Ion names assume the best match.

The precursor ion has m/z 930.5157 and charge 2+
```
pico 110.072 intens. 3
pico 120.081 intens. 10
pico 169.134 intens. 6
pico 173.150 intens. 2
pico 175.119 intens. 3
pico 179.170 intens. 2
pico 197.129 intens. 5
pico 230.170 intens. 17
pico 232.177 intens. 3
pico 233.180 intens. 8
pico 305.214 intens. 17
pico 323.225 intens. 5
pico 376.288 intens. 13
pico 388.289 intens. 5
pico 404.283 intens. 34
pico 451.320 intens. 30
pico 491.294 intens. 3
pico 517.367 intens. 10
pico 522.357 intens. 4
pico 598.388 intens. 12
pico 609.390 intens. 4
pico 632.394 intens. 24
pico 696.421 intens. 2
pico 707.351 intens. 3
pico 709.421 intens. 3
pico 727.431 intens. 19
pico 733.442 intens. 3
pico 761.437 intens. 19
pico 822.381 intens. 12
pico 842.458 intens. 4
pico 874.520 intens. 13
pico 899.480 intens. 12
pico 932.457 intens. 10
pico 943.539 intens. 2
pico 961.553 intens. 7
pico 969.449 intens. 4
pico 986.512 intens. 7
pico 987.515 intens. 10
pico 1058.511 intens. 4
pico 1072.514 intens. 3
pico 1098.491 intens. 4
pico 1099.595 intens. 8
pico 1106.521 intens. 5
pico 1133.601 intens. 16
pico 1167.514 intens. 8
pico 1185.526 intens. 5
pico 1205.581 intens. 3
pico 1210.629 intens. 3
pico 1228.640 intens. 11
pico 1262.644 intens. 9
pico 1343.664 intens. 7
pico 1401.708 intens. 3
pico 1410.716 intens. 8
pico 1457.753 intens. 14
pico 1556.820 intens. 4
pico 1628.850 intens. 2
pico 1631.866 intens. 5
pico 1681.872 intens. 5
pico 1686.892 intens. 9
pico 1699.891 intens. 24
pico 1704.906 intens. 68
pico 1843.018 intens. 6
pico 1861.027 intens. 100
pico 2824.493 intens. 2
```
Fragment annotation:
ion	m/z
y(1) +K[+304.2071]	451.320
y(2) +F	598.388
y(3) +E	727.431
y(4) +D	842.458
y(5) +G	899.480
y(6) +S	986.512
y(7) +L	1099.595
y(8) +E	1228.640
y(9) +D	1343.664
b(1) +[+304.2071]-V	404.283
b(2) +L	517.367
b(3) +D	632.394
b(4) +E	761.437
b(5) +L	874.520
b(6) +S	961.553
b(8) +GD	1133.601
b(9) +E	1262.644
y(3)-H2O	709.421
y(8)-H2O	1210.629
b(6)-H2O	943.539
a(1)	376.288
a(4)	733.442
imm F	120.081
tag ion	305.214
ID: [+304.2071]-VLDELSGDEFK[+304.2071] (99%)
Mods: a TMTpro tag on the N-terminus and a TMTpro tag on K11
Matched intensity: 43%
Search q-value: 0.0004
Precursor neutral mass: 1859.017 Da
Order taken from the database: none

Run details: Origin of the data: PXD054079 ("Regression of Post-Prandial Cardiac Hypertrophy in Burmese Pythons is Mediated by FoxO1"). Organism of origin: Python bivittatus. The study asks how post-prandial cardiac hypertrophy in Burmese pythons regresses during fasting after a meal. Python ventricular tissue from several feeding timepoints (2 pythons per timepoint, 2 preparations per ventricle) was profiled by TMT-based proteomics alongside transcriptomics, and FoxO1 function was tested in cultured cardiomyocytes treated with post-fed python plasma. Recorded for this sample: material: heart ventricle tissue; mixed: pooled feeding timepoints (TMT multiplex). Digest: trypsin. Instrument of acquisition: Q Exactive HF-X. Peaks come from MaxQuant's processed lists, in which most multiply charged fragments are given as 1+.